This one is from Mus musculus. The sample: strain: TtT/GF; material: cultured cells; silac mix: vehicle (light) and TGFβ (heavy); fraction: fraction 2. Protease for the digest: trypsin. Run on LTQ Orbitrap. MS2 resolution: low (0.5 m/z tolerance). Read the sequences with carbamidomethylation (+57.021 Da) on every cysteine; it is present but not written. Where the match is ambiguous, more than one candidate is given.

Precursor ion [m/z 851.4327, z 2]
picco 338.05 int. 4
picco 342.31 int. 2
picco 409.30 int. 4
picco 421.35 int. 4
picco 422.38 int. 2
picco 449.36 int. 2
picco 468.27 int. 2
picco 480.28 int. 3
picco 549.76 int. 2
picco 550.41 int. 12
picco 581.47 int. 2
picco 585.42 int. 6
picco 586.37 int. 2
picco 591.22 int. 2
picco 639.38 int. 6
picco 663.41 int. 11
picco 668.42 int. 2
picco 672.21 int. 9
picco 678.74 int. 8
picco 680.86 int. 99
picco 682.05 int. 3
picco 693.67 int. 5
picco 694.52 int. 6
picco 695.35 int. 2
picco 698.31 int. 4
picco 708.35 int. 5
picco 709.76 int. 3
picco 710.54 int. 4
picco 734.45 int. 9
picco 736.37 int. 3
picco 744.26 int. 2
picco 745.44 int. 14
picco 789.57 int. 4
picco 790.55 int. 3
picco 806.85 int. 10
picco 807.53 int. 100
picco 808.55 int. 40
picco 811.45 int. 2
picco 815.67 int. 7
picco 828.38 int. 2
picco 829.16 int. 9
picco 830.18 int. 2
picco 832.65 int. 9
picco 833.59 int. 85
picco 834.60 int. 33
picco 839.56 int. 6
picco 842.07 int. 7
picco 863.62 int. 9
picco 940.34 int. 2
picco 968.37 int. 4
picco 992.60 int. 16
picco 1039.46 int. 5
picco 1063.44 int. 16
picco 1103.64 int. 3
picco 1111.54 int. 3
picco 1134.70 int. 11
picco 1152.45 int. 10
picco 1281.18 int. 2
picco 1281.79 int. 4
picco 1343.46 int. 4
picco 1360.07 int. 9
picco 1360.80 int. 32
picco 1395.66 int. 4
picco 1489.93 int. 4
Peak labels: 663.41 (y6); 734.45 (y7 +A); 863.62 (y8 +E); 992.60 (y9 +E); 1063.44 (y10 +A); 1134.70 (y11 +A); 1360.80 (y13 +PE); 680.86 (y13^2); 1489.93 (y14 +E); 745.44 (y14^2); 342.31 (b3 +VLE); 639.38 (b6 +PEA); 710.54 (b7 +A); 839.56 (b8 +E); 968.37 (b9 +E); 1039.46 (b10 +A); 1152.45 (b11 +L); 1281.79 (b12 +E); 1395.66 (b13 +N); 672.21 (y13-H2O^2); 550.41 (y5 or b5-H2O)
Sequence: VLEPEAAEEALENGPK(+6.02)
Assignment confidence: confident, 99%
Calculated monoisotopic mass: 1700.8564 Da | Cleavages seen: 11 of 15 | Source protein: Golgi resident protein GCP60 (Acbd3, Q8BMP6) | Protein positions: 345-360 | Taxon: Mus musculus | Measured neutral mass: 1700.851 Da